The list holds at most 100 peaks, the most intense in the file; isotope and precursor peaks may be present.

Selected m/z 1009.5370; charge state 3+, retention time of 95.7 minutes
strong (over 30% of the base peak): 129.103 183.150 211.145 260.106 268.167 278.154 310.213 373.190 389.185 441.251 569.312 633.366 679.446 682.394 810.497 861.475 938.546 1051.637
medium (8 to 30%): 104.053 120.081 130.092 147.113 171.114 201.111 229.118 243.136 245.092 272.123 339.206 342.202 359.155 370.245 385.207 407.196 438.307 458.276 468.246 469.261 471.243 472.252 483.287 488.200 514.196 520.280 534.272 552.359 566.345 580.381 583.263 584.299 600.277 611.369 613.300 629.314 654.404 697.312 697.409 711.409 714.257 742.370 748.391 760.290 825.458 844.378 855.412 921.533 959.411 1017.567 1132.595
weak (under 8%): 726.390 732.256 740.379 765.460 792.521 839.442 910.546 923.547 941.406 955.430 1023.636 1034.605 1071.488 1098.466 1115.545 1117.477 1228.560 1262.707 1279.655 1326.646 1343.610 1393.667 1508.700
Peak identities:
| m/z | ion |
|---|---|
| 147.113 | y1 |
| 278.154 | y2 |
| 407.196 | y3 |
| 520.280 | y4 |
| 633.366 | y5 |
| 748.391 | y6 |
| 861.475 | y7 |
| 1017.567 | y9 |
| 1132.595 | y10 |
| 1279.655 | y11 |
| 171.114 | b2 |
| 370.245 | b4 |
| 580.381 | b6 |
| 679.446 | b7 |
| 810.497 | b8 |
| 938.546 | b9 |
| 1051.637 | b10 |
| 129.103 | y1-18 |
| 389.185 | y3-18 |
| 921.533 | b9-17 |
| 1034.605 | b10-17 |
| 1023.636 | a10 |
| 268.167 | int(PIG) |
| 272.123 | int(DGV) |
| 310.213 | int(PLV) |
| 339.206 | int(QLP) |
| 342.202 | int(IDL) |
| 373.190 | int(MQL) |
| 385.207 | int(DGVI) |
| 438.307 | int(KPLV) |
| 441.251 | int(PLVM) |
| 468.246 | int(PIGAE) |
| 471.243 | int(DLLE) |
| 569.312 | int(PLVMQ) |
| 682.394 | int(PLVMQL) |
| 104.053 | M immonium |
| 120.081 | F immonium |
First choice: LGAKPLVMQLPIGAEDNFDGVIDLLEMK
Est. probability: 99%
Calculated monoisotopic mass: 3025.5868 Da | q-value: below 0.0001 | Organism: Corynebacterium glutamicum | Stretches of unproven order: L1-G2, A3-K4, P5-L6, P11-N17, G20-V21

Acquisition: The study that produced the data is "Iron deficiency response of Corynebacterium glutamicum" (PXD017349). Species of origin: Corynebacterium glutamicum ATCC 13032. Sample details: strain: ATCC 13032; genotype: wild type; material: cells; medium: glucose minimal medium; time: late exponential phase; treatment: regular iron; dose: 36 µM iron. Proteins were subjected to digestion with trypsin. The spectra were recorded on TripleTOF 6600.